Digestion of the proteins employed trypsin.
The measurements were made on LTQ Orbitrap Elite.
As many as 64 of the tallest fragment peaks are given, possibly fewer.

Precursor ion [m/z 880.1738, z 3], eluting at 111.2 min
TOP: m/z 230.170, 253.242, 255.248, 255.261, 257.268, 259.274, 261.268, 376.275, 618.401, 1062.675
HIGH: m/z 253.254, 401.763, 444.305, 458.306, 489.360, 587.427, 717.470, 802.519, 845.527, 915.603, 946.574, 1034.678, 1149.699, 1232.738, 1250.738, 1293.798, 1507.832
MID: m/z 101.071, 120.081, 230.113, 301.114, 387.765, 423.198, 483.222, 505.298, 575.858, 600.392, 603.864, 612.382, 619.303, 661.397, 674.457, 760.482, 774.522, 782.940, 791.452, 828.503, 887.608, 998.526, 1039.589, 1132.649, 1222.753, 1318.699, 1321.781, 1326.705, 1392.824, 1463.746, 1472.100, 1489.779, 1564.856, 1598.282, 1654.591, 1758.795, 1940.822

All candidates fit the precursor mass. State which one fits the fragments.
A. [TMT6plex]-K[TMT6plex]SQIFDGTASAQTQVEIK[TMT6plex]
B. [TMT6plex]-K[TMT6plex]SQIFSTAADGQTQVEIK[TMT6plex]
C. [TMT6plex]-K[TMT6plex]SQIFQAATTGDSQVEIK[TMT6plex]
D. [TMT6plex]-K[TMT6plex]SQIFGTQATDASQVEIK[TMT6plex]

It is B, [TMT6plex]-K[TMT6plex]SQIFSTAADGQTQVEIK[TMT6plex]. The number of matched b and y ions is 15 for A, 20 for B, 12 for C and 12 for D.

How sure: confident, 99%
Assigned peaks: 618.40 [y3] | 230.17 [whole tag] | 376.28 [y1] | 1062.68 [b5] | 489.36 [y2] | 717.47 [y4] | 1149.70 [b6] | 1250.74 [b7] | 802.52 [b3] | 915.60 [b4] | 946.57 [y6] | 1034.68 [a5] | 1232.74 [b7-H2O] | 401.76 [b3++] | 845.53 [y5] | 587.43 [b1] | 458.31 [b4++] | 1293.80 [a8] | 230.11 [int. QT] | 661.40 [b8++] | 1392.82 [b9] | 887.61 [a4] | 774.52 [a3] | 674.46 [b2] | 600.39 [y3-H2O] | 1321.78 [b8] | 1222.75 [a7] | 1564.86 [b11] | 101.07 [imm Q] | 828.50 [y5-NH3] | 782.94 [b11++] | 301.11 [int. DGQ] | 120.08 [imm F]